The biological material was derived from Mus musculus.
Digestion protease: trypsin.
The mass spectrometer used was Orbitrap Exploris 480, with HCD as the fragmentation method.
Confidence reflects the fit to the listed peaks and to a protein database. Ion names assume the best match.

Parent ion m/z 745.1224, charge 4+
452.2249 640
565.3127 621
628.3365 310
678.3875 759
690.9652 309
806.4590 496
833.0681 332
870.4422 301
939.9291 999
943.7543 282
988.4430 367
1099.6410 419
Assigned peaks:
  452.22 y3
  565.31 y4
  678.39 y5
  806.46 y6
  1099.64 y9
  939.93 b16^2
  988.44 b17^2
Candidates, best first:
* DLMLM(ox)SHLQDNIQHADPPVQILYNR: tentative, 55%
* DLM(ox)LMSHLQDNIQHADPPVQILYNR: speculative, 30%
Same sequence; the site is what is uncertain.
Protein's organism: Mus musculus
Neutral mass: 2976.460 Da